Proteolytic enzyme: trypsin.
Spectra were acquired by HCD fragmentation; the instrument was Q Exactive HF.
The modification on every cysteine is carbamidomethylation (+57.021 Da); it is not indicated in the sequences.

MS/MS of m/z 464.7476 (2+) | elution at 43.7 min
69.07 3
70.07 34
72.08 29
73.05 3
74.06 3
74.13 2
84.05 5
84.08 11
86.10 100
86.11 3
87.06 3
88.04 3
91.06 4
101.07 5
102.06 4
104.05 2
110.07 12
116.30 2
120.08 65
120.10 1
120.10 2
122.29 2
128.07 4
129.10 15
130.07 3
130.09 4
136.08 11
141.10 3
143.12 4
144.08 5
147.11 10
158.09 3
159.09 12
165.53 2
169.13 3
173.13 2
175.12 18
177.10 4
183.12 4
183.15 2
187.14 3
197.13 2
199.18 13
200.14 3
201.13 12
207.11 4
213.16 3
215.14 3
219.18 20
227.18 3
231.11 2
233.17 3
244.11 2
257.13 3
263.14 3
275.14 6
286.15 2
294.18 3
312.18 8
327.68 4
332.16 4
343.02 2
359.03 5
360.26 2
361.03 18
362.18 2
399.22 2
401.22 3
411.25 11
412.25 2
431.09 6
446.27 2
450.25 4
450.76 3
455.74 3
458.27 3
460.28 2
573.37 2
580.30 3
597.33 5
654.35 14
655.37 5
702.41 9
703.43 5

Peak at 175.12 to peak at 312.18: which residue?
Between the peaks lies a gap of 137.06, matching histidine (H), for which the residue mass is 137.06.

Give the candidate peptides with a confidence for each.
[Formyl]-VFGWVHR (confidence 90%)

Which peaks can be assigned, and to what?
72.08 immonium V
110.07 immonium H
120.08 immonium F
128.07 b1
158.09 y1-NH3
159.09 immonium W
175.12 y1
257.13 b2-H2O
275.14 b2
312.18 y2
327.68 y5^2+
332.16 b3
401.22 y6^2+
411.25 y3
455.74 parent-H2O^2+
580.30 y4-NH3
597.33 y4
654.35 y5

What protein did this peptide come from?
Asparagine--tRNA ligase, cytoplasmic (NARS1, O43776), residues 130 to 136.

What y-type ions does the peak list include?
y1, y2, y3, y4, y5 and y6.

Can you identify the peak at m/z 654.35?
m/z: 654.35 | Ion: y5 | Description: the last 5 residues (GWVHR), charge 1+